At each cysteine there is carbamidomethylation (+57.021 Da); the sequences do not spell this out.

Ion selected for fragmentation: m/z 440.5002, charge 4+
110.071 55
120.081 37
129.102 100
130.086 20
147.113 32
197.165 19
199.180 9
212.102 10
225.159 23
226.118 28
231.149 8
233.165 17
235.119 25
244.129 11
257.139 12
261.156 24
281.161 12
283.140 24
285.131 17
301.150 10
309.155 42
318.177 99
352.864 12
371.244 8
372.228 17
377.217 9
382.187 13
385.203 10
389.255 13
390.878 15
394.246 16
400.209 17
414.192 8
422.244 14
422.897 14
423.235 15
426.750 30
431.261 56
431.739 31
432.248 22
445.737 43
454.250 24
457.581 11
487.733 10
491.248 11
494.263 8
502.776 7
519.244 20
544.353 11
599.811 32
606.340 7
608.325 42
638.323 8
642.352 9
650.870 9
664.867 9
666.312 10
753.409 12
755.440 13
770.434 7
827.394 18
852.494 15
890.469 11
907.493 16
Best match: KLFPHFHPPNLIGNK (confidence 0.99)
Molecular formula: C85H127N23O18
Calculated monoisotopic mass: 1757.9729 Da
Cleavages seen: 9 of 14
Measured neutral mass: 1757.972 Da
Order not fixed by the main ion series: K1-F3, P4-F6, P9-N10
Peak annotations: {"y1-H2O": 129.102, "y3": 318.177, "y4": 431.261, "imm(H)": 110.071, "b7-NH3^2": 445.737, "int. PPN": 309.155, "b10^2": 608.325, "imm(F)": 120.081, "y1": 147.113, "b10-NH3^2": 599.811, "y8^2": 426.750, "int. PH": 235.119, "y2": 261.156, "b7^2": 454.250, "b2-NH3": 225.159, "y1-NH3": 130.086, "int. PHFH": 519.244, "b3-NH3": 372.228, "b7": 907.493, "y8": 852.494, "int. FPH": 382.187, "y7": 755.440, "b3": 389.255, "b6-NH3": 753.409, "b7-NH3": 890.469, "y12^3": 457.581, "y2-NH3": 244.129, "y3-NH3": 301.150, "int. PN": 212.102, "b11^2": 664.867, "b8-NH3^2": 494.263, "b3-H2O": 371.244, "b6": 770.434, "b5-NH3": 606.340, "b8^2": 502.776}

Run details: Sample details: run type: standard. Peptide fragmentation: HCD. Material: synthetic peptides.